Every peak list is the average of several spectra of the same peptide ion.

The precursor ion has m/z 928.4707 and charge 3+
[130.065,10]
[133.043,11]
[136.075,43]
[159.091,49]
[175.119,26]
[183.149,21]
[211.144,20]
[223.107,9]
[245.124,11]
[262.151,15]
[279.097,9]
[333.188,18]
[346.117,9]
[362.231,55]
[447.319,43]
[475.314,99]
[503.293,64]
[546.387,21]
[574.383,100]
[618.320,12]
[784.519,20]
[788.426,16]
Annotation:
175.119,y1 +R
262.151,y2 +S
333.188,y3 +A
503.293,y5 +GL
618.320,y6 +D
788.426,y8 +GL
362.231,b1 +[+304.2054]-G
475.314,b2 +L
574.383,b3 +V
784.519,b5 +PL
245.124,y2-NH3
447.319,a2
546.387,a3
183.149,internal PL-CO
211.144,internal PL
279.097,internal YD
346.117,internal C[+57.0215]QG
133.043,C(cam) immonium
136.075,Y immonium
159.091,W immonium
Plausible peptides:
- [+304.2054]-GLVPLVGSYDESWC[+57.0215]QGLDGLASR, very likely
Chemical formula: C115[13C]7H191N32[15N]O39S | Theoretical neutral mass: 2782.3903 Da | Backbone bonds with an ion: 10 of 22 | Species: Arabidopsis thaliana | Stretches of unproven order: P4-L5, V6-Q15, G16-L17, G19-L20

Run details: Species of origin: Arabidopsis thaliana. Fragmented by HCD.